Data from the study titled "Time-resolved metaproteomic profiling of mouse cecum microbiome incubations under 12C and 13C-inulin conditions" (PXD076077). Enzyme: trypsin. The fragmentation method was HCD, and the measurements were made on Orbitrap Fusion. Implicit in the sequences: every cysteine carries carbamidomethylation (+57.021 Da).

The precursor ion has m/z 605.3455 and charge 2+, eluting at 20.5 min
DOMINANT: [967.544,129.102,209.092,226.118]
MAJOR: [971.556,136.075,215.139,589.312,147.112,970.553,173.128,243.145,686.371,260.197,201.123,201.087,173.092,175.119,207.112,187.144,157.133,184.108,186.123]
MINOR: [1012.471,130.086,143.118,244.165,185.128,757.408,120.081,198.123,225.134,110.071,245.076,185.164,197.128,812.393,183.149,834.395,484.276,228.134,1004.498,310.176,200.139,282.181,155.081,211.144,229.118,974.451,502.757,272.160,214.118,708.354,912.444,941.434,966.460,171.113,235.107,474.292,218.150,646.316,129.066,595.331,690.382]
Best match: NKPLAPDVDLK
Conf.: almost certain
Modified residues: none
Elemental formula: C54H92N14O17
Calculated mass: 1208.6765 Da
Order not shown by the fragments: N1-K2, P3-L4, P6-D7, V8-D9
Assigned peaks: 147.112 y1 | 260.197 y2 | 474.292 y4 | 686.371 y6 | 757.408 y7 | 967.544 y9 | 484.276 y9++ | 243.145 b2 | 129.102 y1-H2O | 130.086 y1-NH3 | 225.134 b2-H2O | 226.118 b2-NH3 | 282.181 internal PLA